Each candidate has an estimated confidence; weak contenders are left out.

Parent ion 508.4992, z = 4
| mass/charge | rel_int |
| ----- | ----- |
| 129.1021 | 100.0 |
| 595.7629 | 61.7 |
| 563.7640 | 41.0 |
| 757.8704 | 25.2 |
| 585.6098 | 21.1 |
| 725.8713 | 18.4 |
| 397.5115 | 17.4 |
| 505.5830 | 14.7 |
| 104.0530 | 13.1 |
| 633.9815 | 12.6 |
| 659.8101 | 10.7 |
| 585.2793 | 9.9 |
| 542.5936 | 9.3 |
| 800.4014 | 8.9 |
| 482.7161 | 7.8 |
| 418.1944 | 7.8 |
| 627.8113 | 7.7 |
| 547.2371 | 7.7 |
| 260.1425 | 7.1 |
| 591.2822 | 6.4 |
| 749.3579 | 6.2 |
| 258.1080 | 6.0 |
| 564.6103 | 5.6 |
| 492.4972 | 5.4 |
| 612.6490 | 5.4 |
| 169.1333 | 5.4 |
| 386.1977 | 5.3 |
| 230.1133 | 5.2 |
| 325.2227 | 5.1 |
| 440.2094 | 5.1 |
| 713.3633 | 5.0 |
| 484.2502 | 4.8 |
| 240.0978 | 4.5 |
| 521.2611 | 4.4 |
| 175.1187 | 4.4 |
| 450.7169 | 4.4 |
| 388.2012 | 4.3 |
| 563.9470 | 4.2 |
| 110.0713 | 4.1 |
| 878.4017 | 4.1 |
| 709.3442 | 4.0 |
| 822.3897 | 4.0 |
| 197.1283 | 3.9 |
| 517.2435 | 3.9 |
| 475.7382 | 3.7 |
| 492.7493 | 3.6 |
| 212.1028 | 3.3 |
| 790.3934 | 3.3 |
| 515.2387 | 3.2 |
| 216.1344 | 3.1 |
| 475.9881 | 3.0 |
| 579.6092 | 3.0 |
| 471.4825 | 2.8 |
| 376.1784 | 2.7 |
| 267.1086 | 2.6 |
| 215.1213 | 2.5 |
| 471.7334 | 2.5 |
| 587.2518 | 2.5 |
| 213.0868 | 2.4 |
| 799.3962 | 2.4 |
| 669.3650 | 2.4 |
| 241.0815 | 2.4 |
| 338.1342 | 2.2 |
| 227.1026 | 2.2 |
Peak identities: imm. M = 104.0530; y1 = 175.1187; b2 = 260.1425; internal-PVK = 325.2227; y7-CH4SO 2+ = 386.1977; b3 = 388.2012; y10 3+ = 397.5115; y7 2+ = 418.1944; y11 3+ = 440.2094; y8-CH4SO 2+ = 450.7169; y16 4+ = 475.7382; y16 4+ iso1 = 475.9881; y8 2+ = 482.7161; p-CH4SO 4+ = 492.4972; p-CH4SO 4+ iso1 = 492.7493; y13 3+ = 505.5830; y9-CH4SO 2+ = 515.2387; b4 = 517.2435; y9 2+ = 547.2371; y10-CH4SO 2+ = 563.7640; y10-NH3 2+ = 587.2518; y15 3+ = 591.2822; y10 2+ = 595.7629; y11-CH4SO 2+ = 627.8113; y16 3+ = 633.9815; y11 2+ = 659.8101; y12 2+ = 709.3442; b6 = 713.3633; y13-CH4SO 2+ = 725.8713; y13-NH3 2+ = 749.3579; y13 2+ = 757.8704; y14-CH4SO 2+ = 790.3934; y14 2+ = 822.3897
Candidate sequences:
1. MKQEPVKPEEGRDM[Oxidation]ANR 99%
Mass error: +0.2 ppm; Explained intensity: 58%; Cleavages seen: 11 of 16; From protein: Transforming protein RhoA (RHOA, P61586); Protein positions: 134-150; Precursor neutral mass: 2029.968 Da; Stretches of unproven order: G11-N16

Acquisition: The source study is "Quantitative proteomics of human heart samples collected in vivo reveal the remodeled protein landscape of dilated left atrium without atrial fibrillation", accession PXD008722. Material from Homo sapiens was analysed. The sample: material: right atrium biopsy; clinical group: mitral valve regurgitation; fraction: 8. The protein sample was treated with trypsin for digestion. Note that the data were acquired on Q Exactive with HCD fragmentation.